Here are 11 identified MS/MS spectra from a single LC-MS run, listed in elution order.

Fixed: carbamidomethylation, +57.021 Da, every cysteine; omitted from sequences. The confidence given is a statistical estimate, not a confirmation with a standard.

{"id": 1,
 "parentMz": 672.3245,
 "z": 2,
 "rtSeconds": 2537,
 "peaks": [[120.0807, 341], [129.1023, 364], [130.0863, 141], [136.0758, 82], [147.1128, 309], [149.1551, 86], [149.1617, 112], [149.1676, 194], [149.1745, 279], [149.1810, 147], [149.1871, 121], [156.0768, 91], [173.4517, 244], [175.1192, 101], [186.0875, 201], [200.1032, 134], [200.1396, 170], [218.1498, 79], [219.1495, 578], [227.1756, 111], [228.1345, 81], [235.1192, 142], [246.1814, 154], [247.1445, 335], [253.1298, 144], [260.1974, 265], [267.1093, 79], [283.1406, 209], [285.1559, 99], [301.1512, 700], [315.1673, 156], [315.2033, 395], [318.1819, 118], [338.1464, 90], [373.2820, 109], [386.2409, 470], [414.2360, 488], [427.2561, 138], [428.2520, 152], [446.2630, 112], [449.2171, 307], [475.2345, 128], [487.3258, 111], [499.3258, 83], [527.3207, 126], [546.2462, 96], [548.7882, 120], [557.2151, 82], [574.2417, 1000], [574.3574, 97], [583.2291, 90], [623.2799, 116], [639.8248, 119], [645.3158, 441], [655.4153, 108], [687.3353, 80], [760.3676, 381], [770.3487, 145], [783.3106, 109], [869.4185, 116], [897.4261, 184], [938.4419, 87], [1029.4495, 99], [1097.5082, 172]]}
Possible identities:
1. FVAEHGEVCPAK (confidence 99%)
Modifications: only the fixed ones; Calculated mass: 1342.6340 Da; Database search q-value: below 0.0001
Interpreted peaks:
ion	m/z
y1	147.1128
y2	218.1498
y3	315.2033
y4	475.2345
y7	760.3676
y8	897.4261
y8^2	449.2171
y10	1097.5082
b2	247.1445
b3	318.1819
b7	770.3487
b8	869.4185
b9	1029.4495
y1-H2O	129.1023
y1-NH3	130.0863
y2-H2O	200.1396
a2	219.1495
internal-AEH	338.1464
imm(F)	120.0807

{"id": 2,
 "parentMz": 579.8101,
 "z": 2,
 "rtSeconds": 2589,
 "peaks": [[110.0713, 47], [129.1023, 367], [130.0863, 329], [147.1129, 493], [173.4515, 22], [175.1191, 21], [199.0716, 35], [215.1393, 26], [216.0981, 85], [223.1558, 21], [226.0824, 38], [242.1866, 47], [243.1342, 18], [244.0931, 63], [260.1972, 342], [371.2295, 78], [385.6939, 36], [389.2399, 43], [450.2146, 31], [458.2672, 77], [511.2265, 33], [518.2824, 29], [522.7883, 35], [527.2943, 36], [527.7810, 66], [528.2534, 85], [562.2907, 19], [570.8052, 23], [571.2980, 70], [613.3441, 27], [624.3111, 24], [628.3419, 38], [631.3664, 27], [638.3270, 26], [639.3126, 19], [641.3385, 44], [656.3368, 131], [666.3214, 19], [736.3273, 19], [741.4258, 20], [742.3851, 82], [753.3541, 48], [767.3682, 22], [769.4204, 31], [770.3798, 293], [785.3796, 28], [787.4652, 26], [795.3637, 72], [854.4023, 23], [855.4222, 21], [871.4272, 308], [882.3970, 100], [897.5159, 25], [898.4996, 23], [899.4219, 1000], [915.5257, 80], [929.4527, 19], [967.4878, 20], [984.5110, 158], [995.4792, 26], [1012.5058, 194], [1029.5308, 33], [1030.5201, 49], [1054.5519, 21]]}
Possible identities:
1. NEQRLEELK (confidence 99%)
Modifications: none; Calculated mass: 1157.6041 Da; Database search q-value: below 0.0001
Interpreted peaks:
ion	m/z
y1	147.1129
y2	260.1972
y3	389.2399
y4	518.2824
y5	631.3664
y6	787.4652
y7	915.5257
y7^2	458.2672
y8^2	522.7883
b2	244.0931
b4	528.2534
b5	641.3385
b6	770.3798
b6^2	385.6939
b7	899.4219
b7^2	450.2146
b8	1012.5058
y1-H2O	129.1023
y1-NH3	130.0863
y2-H2O	242.1866
y3-H2O	371.2295
y7-H2O	897.5159
y7-NH3	898.4996
b2-H2O	226.0824
b4-NH3	511.2265
b5-NH3	624.3111
b6-NH3	753.3541
b7-NH3	882.3970
b8-NH3	995.4792
a2	216.0981
a5	613.3441
a6	742.3851
a7	871.4272
a8	984.5110
precursor-H2O^2	570.8052
precursor-NH3^2	571.2980
internal-LE-CO	215.1393
internal-LE	243.1342
internal-EQRL	527.2943

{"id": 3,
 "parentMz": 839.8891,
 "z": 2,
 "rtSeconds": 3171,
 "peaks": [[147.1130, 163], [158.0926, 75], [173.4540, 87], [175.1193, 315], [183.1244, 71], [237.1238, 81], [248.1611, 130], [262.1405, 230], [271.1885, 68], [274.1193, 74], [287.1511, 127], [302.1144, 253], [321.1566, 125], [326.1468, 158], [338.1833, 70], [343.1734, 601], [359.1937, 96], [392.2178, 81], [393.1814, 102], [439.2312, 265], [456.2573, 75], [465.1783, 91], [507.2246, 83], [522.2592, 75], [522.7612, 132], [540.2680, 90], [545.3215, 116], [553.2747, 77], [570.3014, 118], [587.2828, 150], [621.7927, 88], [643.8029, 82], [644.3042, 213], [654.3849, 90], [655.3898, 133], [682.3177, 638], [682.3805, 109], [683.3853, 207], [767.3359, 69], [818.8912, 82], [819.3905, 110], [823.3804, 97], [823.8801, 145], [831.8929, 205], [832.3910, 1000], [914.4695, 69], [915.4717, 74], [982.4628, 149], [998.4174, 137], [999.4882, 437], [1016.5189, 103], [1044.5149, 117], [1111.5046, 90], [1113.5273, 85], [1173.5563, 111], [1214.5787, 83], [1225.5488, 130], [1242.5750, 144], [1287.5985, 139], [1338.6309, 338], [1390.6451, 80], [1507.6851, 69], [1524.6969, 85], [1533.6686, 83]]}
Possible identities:
1. FRIQHTMEENMDK (confidence 90%)
Modifications: none; Calculated mass: 1677.7603 Da; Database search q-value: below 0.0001
Interpreted peaks:
ion	m/z
y1	147.1130
y2	262.1405
y3	393.1814
y4	507.2246
b4	545.3215
b5	682.3805
b6^2	392.2178
b7	914.4695
b8^2	522.2592
b10^2	643.8029
b2-NH3	287.1511
a5	654.3849
b7 13C	915.4717

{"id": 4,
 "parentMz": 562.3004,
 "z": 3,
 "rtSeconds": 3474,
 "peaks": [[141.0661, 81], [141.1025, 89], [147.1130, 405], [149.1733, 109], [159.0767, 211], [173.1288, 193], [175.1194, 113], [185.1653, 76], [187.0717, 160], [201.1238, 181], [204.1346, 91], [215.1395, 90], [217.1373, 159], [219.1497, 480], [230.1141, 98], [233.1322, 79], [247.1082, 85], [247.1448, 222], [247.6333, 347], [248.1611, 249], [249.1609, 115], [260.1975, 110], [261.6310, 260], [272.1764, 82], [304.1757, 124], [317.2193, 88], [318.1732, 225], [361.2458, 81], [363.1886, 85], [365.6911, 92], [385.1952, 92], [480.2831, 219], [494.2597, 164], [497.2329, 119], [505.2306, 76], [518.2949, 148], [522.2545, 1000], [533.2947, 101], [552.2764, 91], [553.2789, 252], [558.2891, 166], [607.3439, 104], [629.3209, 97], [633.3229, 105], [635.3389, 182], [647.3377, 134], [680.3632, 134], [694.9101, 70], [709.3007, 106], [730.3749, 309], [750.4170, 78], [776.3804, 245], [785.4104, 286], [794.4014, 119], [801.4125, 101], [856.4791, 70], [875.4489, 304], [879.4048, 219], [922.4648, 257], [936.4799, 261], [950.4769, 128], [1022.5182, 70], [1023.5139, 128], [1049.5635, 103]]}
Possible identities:
1. LRCGAAVGVAPDTIER (confidence 90%)
Modifications: only the fixed ones; Calculated mass: 1683.8726 Da; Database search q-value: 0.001
Interpreted peaks:
ion	m/z
y1	175.1194
y4	518.2949
y5	633.3229
y6	730.3749
y6^2	365.6911
y7	801.4125
b5	558.2891
b6	629.3209
b8	785.4104
Likely interfering peptide: NRNHLIGENGVYGIK/3 at m/z 561.97, with y1 147.1130, y2 260.1975, y3 317.2193, b3 385.1952, y4 480.2831, b4 522.2545, b5 635.3389, y7 750.4170, y9 936.4799, y10 1049.5635

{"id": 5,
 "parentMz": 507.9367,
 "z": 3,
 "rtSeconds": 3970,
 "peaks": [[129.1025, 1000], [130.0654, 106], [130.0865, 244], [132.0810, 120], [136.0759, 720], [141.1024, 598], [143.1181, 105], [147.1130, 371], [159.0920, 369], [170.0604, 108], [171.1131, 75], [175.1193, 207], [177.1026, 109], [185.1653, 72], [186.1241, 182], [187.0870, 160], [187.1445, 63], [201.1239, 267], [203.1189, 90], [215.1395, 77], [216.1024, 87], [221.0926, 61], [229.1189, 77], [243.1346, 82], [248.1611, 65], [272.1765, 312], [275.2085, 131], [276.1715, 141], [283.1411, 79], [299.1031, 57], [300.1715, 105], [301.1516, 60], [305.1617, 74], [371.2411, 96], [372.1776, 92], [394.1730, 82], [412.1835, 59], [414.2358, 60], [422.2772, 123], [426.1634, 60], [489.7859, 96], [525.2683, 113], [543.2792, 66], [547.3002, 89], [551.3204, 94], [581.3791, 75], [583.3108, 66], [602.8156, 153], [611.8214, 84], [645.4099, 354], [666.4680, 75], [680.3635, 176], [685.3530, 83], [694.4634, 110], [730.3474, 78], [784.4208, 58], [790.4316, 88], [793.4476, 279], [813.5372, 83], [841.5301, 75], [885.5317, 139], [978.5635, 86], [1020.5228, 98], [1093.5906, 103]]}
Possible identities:
1. LWEDGKLEEFKK (confidence 95%)
Modifications: none; Calculated mass: 1520.7875 Da; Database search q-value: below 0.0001
Interpreted peaks:
ion	m/z
y1	147.1130
y2	275.2085
y3	422.2772
y4	551.3204
y5	680.3635
y6	793.4476
y8	978.5635
y8^2	489.7859
y9	1093.5906
y9^2	547.3002
y10^2	611.8214
b2	300.1715
y1-H2O	129.1025
y1-NH3	130.0865
y10-H2O^2	602.8156
a2	272.1765
internal-DGK	301.1516
internal-LEE	372.1776
internal-DGKL	414.2358
imm(W)	159.0920

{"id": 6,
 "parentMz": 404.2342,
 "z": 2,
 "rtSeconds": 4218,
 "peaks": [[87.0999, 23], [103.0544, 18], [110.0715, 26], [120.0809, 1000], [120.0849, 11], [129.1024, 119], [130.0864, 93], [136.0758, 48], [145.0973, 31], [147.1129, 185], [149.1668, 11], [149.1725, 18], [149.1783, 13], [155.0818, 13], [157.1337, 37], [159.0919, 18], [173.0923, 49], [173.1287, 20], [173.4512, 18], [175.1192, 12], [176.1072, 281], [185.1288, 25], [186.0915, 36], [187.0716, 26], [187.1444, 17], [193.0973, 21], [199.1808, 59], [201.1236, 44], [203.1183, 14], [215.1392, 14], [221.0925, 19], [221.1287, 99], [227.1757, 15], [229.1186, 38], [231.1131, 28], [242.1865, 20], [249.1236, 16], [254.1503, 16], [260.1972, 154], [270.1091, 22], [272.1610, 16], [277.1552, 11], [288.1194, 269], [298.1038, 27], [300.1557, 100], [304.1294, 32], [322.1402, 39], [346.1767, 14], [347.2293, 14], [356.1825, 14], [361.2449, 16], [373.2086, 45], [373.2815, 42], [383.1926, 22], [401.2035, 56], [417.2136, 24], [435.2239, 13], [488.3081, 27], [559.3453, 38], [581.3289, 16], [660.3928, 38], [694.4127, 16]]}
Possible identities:
1. FTADLLK (confidence 99%)
Modifications: none; Calculated mass: 806.4538 Da; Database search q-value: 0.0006
Interpreted peaks:
ion	m/z
y1	147.1129
y2	260.1972
y3	373.2815
y4	488.3081
y5	559.3453
y6	660.3928
b2	249.1236
y1-H2O	129.1024
y1-NH3	130.0864
y2-H2O	242.1865
b2-H2O	231.1131
a2	221.1287
internal-TA-CO	145.0973
internal-TA-H2O	155.0818
internal-TA	173.0923
internal-AD	187.0716
internal-LL-CO	199.1808
internal-DL-CO	201.1236
internal-LL	227.1757
internal-DL	229.1186
internal-TAD-H2O	270.1091
internal-TAD	288.1194
internal-ADL	300.1557
internal-TADL	401.2035
imm(F)	120.0809

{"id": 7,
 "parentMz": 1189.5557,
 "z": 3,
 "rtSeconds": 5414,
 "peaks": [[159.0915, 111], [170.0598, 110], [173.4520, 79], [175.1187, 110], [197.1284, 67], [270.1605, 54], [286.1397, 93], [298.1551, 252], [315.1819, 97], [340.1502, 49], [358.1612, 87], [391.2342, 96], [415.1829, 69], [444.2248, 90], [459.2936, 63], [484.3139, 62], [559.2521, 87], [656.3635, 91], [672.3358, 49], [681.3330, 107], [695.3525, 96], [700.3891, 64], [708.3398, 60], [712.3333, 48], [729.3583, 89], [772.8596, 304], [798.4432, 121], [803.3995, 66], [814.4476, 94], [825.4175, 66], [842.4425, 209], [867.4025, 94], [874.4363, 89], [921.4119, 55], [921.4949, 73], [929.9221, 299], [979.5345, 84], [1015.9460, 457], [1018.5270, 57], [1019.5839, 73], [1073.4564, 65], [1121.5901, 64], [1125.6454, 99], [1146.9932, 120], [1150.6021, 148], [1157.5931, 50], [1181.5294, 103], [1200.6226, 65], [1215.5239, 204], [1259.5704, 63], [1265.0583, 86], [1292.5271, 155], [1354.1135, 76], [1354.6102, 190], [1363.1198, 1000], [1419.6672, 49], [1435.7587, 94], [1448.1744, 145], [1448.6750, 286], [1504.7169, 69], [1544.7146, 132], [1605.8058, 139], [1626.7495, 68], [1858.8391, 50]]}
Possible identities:
1. WKEDLGIPVVHFDGDQADERNFSTEQYNTR (confidence 99%)
Modifications: none; Calculated mass: 3565.6498 Da; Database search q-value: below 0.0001
Interpreted peaks:
ion	m/z
y1	175.1187
y5	681.3330
y10	1259.5704
y11^2	708.3398
y12	1544.7146
y12^2	772.8596
y15	1858.8391
y15^2	929.9221
y17^2	1015.9460
y18^2	1073.4564
y19^2	1146.9932
y20^2	1215.5239
y21^2	1265.0583
y23^2	1363.1198
y24^2	1419.6672
y25^2	1448.1744
y26^2	1504.7169
y28^2	1626.7495
b2	315.1819
b3	444.2248
b4	559.2521
b5	672.3358
b6	729.3583
b7	842.4425
y15-NH3^2	921.4119
y23-H2O^2	1354.1135
y23-NH3^2	1354.6102
b2-NH3	298.1551
b6-NH3	712.3333
b7-NH3	825.4175
a7	814.4476
internal-PV	197.1284
internal-DLG	286.1397
internal-EDL-H2O	340.1502
internal-EDL	358.1612
internal-EDLG	415.1829
internal-PVVHFD	695.3525
imm(W)	159.0915
y25^2 13C	1448.6750

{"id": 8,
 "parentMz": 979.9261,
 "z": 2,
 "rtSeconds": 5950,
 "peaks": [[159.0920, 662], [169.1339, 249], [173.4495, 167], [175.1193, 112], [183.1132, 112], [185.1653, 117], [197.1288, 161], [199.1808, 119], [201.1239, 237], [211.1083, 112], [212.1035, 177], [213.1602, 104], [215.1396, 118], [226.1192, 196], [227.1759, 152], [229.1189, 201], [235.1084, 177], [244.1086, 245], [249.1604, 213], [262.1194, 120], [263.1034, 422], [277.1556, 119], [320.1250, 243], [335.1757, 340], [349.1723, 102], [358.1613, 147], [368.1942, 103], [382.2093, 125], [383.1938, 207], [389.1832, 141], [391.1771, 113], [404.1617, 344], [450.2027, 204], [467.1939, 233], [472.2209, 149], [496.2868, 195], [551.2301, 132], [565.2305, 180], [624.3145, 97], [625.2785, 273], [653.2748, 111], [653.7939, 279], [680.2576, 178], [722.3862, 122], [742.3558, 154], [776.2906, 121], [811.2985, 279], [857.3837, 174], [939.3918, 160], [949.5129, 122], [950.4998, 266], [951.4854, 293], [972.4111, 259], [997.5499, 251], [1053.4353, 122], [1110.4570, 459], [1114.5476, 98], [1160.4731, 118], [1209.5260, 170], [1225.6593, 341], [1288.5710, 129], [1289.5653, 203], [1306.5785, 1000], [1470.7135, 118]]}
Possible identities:
1. FDFGWPVGNKMDDDGMK (confidence 99%)
Modifications: none; Calculated mass: 1957.8339 Da; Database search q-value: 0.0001
Interpreted peaks:
ion	m/z
y3	335.1757
y4	450.2027
y5	565.2305
y6	680.2576
y7	811.2985
y8	939.3918
y9	1053.4353
y10	1110.4570
y11	1209.5260
y12	1306.5785
y12^2	653.7939
b2	263.1034
b4	467.1939
b5	653.2748
y12-H2O	1288.5710
y12-NH3	1289.5653
a2	235.1084
a5	625.2785
internal-PV-CO	169.1339
internal-PV	197.1288
internal-GW	244.1086
internal-DFG	320.1250
internal-PVGN	368.1942
internal-FGW	391.1771
internal-PVGNK	496.2868
imm(W)	159.0920

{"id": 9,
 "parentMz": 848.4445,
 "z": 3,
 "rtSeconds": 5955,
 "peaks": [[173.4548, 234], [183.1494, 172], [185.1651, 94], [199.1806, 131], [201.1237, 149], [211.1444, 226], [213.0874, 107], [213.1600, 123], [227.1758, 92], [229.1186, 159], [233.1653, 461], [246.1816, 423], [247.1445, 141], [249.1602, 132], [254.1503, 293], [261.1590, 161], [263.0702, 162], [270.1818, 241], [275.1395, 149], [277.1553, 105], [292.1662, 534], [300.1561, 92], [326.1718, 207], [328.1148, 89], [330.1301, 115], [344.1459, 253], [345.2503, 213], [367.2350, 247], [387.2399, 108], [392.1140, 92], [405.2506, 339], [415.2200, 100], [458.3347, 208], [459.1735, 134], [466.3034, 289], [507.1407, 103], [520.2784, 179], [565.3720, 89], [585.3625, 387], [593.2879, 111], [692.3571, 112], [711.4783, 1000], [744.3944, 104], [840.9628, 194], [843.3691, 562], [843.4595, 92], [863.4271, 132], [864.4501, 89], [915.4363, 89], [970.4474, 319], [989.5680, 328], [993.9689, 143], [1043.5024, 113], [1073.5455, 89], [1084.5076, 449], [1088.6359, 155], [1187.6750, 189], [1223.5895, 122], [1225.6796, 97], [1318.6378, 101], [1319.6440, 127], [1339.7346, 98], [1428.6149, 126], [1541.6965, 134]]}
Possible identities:
1. YKIDDVEPIMNHVYDPGVLVVK (confidence 99%)
Modifications: none; Calculated mass: 2542.3141 Da; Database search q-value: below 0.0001
Interpreted peaks:
ion	m/z
y2	246.1816
y3	345.2503
y4	458.3347
y7	711.4783
y9	989.5680
y10	1088.6359
y12	1339.7346
y15^2	840.9628
b2	292.1662
b3	405.2506
b4	520.2784
b9	1073.5455
b11	1318.6378
b17^2	993.9689
b18^2	1043.5024
b2-NH3	275.1395
b3-H2O	387.2399
internal-PGV	254.1503
internal-GVL	270.1818
internal-VEP	326.1718
internal-DDV	330.1301
internal-IDD	344.1459
internal-PGVL	367.2350
internal-DDVE	459.1735
internal-PGVLV	466.3034
internal-PGVLVV	565.3720
internal-PIMNH	593.2879
internal-PIMNHV	692.3571
b11 13C	1319.6440

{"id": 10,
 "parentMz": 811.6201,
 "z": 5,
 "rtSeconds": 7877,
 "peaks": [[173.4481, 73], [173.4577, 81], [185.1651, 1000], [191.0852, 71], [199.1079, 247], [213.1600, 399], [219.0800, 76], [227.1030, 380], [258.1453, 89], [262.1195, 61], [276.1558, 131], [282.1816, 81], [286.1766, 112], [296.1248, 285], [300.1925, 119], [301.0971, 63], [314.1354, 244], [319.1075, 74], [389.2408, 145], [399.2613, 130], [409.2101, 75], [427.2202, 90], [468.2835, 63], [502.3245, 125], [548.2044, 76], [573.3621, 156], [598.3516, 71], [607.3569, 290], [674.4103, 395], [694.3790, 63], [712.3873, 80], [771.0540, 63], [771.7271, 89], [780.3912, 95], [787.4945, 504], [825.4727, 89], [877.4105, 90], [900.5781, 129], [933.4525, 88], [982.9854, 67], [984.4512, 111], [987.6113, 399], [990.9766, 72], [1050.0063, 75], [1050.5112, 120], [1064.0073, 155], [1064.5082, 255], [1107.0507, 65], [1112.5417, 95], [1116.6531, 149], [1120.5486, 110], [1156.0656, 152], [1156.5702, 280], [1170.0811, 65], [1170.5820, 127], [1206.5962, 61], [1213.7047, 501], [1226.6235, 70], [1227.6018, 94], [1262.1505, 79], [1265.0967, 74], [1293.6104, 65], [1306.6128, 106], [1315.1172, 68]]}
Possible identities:
1. IVSMEEAISHVKDGMTVHIGGFIACGTPESIITALIEK (confidence 90%)
Modifications: only the fixed ones; Calculated mass: 4053.0625 Da; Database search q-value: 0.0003
Interpreted peaks:
ion	m/z
y2	276.1558
y3	389.2408
y4	502.3245
y5	573.3621
y6	674.4103
y7	787.4945
y8	900.5781
y9	987.6113
y10	1116.6531
y11	1213.7047
y11^2	607.3569
b2	213.1600
b3	300.1925
b18^2	982.9854
b22^2	1170.0811
b22^3	780.3912
b23^2	1226.6235
b24^2	1262.1505
y2-H2O	258.1453
y11-H2O^2	598.3516
b3-H2O	282.1816
a2	185.1651
internal-SM-CO	191.0852
internal-TP	199.1079
internal-SM	219.0800
internal-PE	227.1030
internal-GGF	262.1195
internal-ITA	286.1766
internal-PES-H2O	296.1248
internal-CGT-H2O	301.0971
internal-PES	314.1354
internal-CGT	319.1075
internal-IITA	399.2613
internal-PESI	427.2202
b22^2 13C	1170.5820

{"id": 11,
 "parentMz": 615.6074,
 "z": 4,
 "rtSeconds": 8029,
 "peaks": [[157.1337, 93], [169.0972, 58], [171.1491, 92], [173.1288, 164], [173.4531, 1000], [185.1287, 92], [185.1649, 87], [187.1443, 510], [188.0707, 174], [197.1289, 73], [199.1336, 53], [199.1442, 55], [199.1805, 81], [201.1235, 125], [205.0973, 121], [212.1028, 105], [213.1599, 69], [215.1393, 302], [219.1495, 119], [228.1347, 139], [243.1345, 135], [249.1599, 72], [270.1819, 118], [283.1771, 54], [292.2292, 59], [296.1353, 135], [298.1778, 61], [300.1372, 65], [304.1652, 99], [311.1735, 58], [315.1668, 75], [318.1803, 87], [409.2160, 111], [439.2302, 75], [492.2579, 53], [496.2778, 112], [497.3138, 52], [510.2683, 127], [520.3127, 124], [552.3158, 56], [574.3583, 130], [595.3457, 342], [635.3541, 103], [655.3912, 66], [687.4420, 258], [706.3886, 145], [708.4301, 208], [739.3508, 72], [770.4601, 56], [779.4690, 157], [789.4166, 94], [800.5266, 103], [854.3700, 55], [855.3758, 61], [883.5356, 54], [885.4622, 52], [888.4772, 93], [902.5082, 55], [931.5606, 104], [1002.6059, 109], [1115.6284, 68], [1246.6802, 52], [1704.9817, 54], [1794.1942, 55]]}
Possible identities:
1. ASHITPVPGGVGALTVAMLLSNILK (confidence 90%)
Modifications: none; Calculated mass: 2458.3982 Da; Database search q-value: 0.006
Interpreted peaks:
ion	m/z
y3^2	187.1443
y5	574.3583
y6	687.4420
y7	800.5266
y8	931.5606
y9	1002.6059
b3	296.1353
b4	409.2160
b5	510.2683
b6^2	304.1652
b7	706.3886
b5-H2O	492.2579
internal-PGG	212.1028
internal-VGA	228.1347
internal-TPV	298.1778
internal-VPGG	311.1735
internal-LSN	315.1668
internal-SHIT	439.2302

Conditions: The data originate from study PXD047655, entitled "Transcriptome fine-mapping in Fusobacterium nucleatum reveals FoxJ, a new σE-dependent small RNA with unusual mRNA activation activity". Material from Fusobacterium nucleatum subsp. nucleatum ATCC 23726 was analysed. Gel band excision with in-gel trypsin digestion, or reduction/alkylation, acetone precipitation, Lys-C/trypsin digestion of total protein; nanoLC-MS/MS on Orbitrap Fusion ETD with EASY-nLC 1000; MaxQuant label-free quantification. The sample: strain: ATCC 23726; material: cells; genome: NZ_CP028109.1. Protease for the digest: trypsin. Setup: Orbitrap Fusion, HCD.